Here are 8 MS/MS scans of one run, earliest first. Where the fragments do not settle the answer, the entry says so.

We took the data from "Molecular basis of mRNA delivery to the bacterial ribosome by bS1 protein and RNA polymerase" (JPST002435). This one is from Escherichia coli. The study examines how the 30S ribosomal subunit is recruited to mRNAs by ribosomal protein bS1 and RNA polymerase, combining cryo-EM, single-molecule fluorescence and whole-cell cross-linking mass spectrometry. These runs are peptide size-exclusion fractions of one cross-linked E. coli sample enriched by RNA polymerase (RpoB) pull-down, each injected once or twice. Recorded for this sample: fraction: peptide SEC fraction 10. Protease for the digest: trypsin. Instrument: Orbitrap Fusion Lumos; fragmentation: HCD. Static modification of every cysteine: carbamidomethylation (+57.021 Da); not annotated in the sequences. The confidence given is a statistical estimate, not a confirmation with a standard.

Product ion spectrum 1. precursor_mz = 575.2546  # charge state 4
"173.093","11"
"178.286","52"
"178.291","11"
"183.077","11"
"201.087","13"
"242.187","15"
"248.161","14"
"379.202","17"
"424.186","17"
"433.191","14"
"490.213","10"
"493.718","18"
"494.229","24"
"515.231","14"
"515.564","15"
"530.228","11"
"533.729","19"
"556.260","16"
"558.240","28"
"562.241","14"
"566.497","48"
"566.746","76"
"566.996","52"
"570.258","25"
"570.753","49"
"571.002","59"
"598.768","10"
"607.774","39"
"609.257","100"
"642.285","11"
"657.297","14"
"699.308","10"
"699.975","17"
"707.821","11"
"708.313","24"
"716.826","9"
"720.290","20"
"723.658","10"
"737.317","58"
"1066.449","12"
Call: unassigned

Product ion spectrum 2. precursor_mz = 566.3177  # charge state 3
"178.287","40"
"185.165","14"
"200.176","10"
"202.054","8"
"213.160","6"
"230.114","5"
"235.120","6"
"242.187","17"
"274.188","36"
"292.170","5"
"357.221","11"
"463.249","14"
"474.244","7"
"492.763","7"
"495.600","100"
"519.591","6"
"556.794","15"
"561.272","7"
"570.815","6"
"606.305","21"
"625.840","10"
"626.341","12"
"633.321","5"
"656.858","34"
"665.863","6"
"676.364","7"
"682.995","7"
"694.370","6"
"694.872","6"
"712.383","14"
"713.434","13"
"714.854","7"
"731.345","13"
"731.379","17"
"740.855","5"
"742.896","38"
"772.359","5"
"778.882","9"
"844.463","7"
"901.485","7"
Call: LVPHATMPHPVKDVR (prob. 0.90)
Identified fragments:
"178.287","40" ?
"185.165","14" a2
"200.176","10" ?
"202.054","8" ?
"213.160","6" b2
"230.114","5" ?
"235.120","6" ?
"242.187","17" ?
"274.188","36" y2
"292.170","5" ?
"357.221","11" y6++
"463.249","14" y12+++
"474.244","7" ?
"492.763","7" b9++
"495.600","100" y13+++
"519.591","6" ?
"556.794","15" ?
"561.272","7" ?
"570.815","6" ?
"606.305","21" ?
"625.840","10" y11++
"626.341","12" y11++ 13C
"633.321","5" ?
"656.858","34" ?
"665.863","6" ?
"676.364","7" ?
"682.995","7" ?
"694.370","6" y12++
"694.872","6" y12++ 13C
"712.383","14" b13++
"713.434","13" y6
"714.854","7" ?
"731.345","13" ?
"731.379","17" ?
"740.855","5" ?
"742.896","38" y13++
"772.359","5" ?
"778.882","9" ?
"844.463","7" ?
"901.485","7" ?

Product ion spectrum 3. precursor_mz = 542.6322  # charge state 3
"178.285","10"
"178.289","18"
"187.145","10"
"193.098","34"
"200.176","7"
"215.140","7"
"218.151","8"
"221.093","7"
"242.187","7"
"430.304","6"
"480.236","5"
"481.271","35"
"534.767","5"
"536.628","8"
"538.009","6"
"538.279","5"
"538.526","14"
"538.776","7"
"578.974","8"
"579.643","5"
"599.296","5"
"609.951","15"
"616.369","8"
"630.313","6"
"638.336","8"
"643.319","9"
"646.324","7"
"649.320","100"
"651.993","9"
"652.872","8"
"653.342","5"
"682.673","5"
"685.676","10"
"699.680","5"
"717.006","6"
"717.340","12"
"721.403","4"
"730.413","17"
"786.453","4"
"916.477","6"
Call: SPHAHALITHLDVSK (prob. 0.60); something unlisted (prob. 0.40)
Identified fragments:
"178.285","10" ?
"178.289","18" ?
"187.145","10" ?
"193.098","34" ?
"200.176","7" ?
"215.140","7" ?
"218.151","8" ?
"221.093","7" ?
"242.187","7" ?
"430.304","6" ?
"480.236","5" ?
"481.271","35" y13+++
"534.767","5" ?
"536.628","8" parent-H2O+++
"538.009","6" ?
"538.279","5" ?
"538.526","14" ?
"538.776","7" ?
"578.974","8" ?
"579.643","5" ?
"599.296","5" ?
"609.951","15" ?
"616.369","8" ?
"630.313","6" ?
"638.336","8" b12-H2O++
"643.319","9" ?
"646.324","7" ?
"649.320","100" ?
"651.993","9" ?
"652.872","8" y12++
"653.342","5" ?
"682.673","5" ?
"685.676","10" ?
"699.680","5" ?
"717.006","6" ?
"717.340","12" ?
"721.403","4" y13++
"730.413","17" ?
"786.453","4" ?
"916.477","6" ?

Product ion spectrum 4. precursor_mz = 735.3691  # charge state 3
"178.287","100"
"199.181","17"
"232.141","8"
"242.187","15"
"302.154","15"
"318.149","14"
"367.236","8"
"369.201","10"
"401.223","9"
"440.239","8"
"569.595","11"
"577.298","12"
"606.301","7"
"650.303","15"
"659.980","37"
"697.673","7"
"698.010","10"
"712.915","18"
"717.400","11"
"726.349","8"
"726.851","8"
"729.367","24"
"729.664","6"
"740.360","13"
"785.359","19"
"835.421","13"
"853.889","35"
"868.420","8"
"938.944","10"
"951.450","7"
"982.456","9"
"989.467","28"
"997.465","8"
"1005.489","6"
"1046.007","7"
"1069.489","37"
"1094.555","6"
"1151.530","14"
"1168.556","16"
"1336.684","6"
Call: LLTGIHNEDTIEQYHAHGR (prob. 0.99)
Identified fragments:
"178.287","100" ?
"199.181","17" a2
"232.141","8" y2
"242.187","15" ?
"302.154","15" ?
"318.149","14" ?
"367.236","8" b4-H2O
"369.201","10" y3
"401.223","9" ?
"440.239","8" y4
"569.595","11" ?
"577.298","12" y5
"606.301","7" y10++
"650.303","15" ?
"659.980","37" y17+++
"697.673","7" y18+++
"698.010","10" y18+++ 13C
"712.915","18" ?
"717.400","11" ?
"726.349","8" ?
"726.851","8" ?
"729.367","24" parent-H2O+++
"729.664","6" ?
"740.360","13" y6
"785.359","19" y13++
"835.421","13" ?
"853.889","35" y14++
"868.420","8" y7
"938.944","10" y16++
"951.450","7" ?
"982.456","9" ?
"989.467","28" y17++
"997.465","8" y8
"1005.489","6" ?
"1046.007","7" y18++
"1069.489","37" ?
"1094.555","6" b10
"1151.530","14" ?
"1168.556","16" ?
"1336.684","6" b12

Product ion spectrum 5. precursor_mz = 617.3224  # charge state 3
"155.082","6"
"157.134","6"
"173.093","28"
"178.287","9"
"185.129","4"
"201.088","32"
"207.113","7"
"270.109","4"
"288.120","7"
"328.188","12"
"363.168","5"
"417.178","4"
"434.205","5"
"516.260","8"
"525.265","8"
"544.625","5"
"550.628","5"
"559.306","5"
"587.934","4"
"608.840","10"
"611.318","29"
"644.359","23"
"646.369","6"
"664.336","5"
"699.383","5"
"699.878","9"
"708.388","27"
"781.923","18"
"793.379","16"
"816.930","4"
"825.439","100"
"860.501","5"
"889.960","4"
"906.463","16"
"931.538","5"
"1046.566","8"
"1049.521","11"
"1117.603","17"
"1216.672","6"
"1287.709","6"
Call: AESFQAVADATLAYHKK (prob. 0.99)
Identified fragments:
"155.082","6" ?
"157.134","6" int(LA-CO)
"173.093","28" a2
"178.287","9" ?
"185.129","4" int(LA)
"201.088","32" b2
"207.113","7" ?
"270.109","4" b3-H2O
"288.120","7" b3
"328.188","12" ?
"363.168","5" int(SFQ)
"417.178","4" b4-H2O
"434.205","5" int(SFQA)
"516.260","8" ?
"525.265","8" ?
"544.625","5" ?
"550.628","5" y15+++
"559.306","5" y10++
"587.934","4" ?
"608.840","10" y11++
"611.318","29" parent-H2O+++
"644.359","23" y12++
"646.369","6" y5
"664.336","5" ?
"699.383","5" y13-H2O++
"699.878","9" y13-NH3++
"708.388","27" y13++
"781.923","18" y14++
"793.379","16" ?
"816.930","4" y15-NH3++
"825.439","100" y15++
"860.501","5" y7
"889.960","4" y16++
"906.463","16" ?
"931.538","5" y8
"1046.566","8" y9
"1049.521","11" ?
"1117.603","17" y10
"1216.672","6" y11
"1287.709","6" y12

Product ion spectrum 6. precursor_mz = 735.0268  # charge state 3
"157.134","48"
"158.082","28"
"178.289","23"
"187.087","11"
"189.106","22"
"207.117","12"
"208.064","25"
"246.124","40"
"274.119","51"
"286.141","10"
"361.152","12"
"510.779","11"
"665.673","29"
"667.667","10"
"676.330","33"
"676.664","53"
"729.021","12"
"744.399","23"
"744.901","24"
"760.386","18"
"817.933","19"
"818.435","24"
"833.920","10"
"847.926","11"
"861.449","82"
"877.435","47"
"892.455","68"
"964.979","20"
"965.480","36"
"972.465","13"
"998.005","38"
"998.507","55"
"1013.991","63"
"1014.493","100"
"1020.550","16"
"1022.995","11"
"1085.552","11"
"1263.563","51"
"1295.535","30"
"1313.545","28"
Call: none found

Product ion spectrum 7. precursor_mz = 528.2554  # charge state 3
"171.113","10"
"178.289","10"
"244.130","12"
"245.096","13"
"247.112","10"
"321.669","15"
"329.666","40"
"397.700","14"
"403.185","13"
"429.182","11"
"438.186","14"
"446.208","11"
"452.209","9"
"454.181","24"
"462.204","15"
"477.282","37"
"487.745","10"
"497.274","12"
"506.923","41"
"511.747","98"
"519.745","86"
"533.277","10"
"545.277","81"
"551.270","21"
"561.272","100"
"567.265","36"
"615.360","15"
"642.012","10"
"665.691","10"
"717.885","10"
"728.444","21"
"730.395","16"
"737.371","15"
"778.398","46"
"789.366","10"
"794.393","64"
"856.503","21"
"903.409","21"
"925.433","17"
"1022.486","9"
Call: KDAM[Oxidation]VPMGGLLCM[Oxidation]K (prob. 0.95)
Identified fragments:
"171.113","10" int(GL)
"178.289","10" ?
"244.130","12" b2
"245.096","13" ?
"247.112","10" int(M[Oxidation]V)
"321.669","15" ?
"329.666","40" b6++
"397.700","14" y7++
"403.185","13" ?
"429.182","11" ?
"438.186","14" ?
"446.208","11" ?
"452.209","9" b9++
"454.181","24" y3
"462.204","15" b4
"477.282","37" ?
"487.745","10" ?
"497.274","12" b5-CH4SO
"506.923","41" parent-CH4SO+++
"511.747","98" y9++
"519.745","86" ?
"533.277","10" a5
"545.277","81" ?
"551.270","21" ?
"561.272","100" b5
"567.265","36" y4
"615.360","15" ?
"642.012","10" ?
"665.691","10" ?
"717.885","10" ?
"728.444","21" ?
"730.395","16" y7-CH4SO
"737.371","15" y6
"778.398","46" ?
"789.366","10" b7
"794.393","64" y7
"856.503","21" ?
"903.409","21" b9
"925.433","17" y8
"1022.486","9" y9

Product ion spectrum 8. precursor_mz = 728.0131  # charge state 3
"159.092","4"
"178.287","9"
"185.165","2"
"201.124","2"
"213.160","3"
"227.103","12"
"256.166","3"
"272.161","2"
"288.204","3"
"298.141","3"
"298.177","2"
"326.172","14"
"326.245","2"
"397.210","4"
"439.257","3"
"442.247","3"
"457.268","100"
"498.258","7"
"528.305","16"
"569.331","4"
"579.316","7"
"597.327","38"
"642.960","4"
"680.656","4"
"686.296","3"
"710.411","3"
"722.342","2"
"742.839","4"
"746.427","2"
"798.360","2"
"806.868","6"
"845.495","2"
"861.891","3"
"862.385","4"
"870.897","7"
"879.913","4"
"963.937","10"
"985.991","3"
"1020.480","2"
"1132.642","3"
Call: AALWQQICTYEHDFFPR (prob. 0.90)
Identified fragments:
"159.092","4" immonium W
"178.287","9" ?
"185.165","2" ?
"201.124","2" ?
"213.160","3" ?
"227.103","12" ?
"256.166","3" b3
"272.161","2" ?
"288.204","3" ?
"298.141","3" ?
"298.177","2" ?
"326.172","14" ?
"326.245","2" ?
"397.210","4" ?
"439.257","3" ?
"442.247","3" b4
"457.268","100" ?
"498.258","7" ?
"528.305","16" ?
"569.331","4" ?
"579.316","7" ?
"597.327","38" ?
"642.960","4" y14+++
"680.656","4" y15+++
"686.296","3" y10++
"710.411","3" ?
"722.342","2" parent-NH3+++
"742.839","4" y11++
"746.427","2" ?
"798.360","2" y12-NH3++
"806.868","6" y12++
"845.495","2" ?
"861.891","3" y13-H2O++
"862.385","4" y13-NH3++
"870.897","7" y13++
"879.913","4" ?
"963.937","10" y14++
"985.991","3" ?
"1020.480","2" y15++
"1132.642","3" ?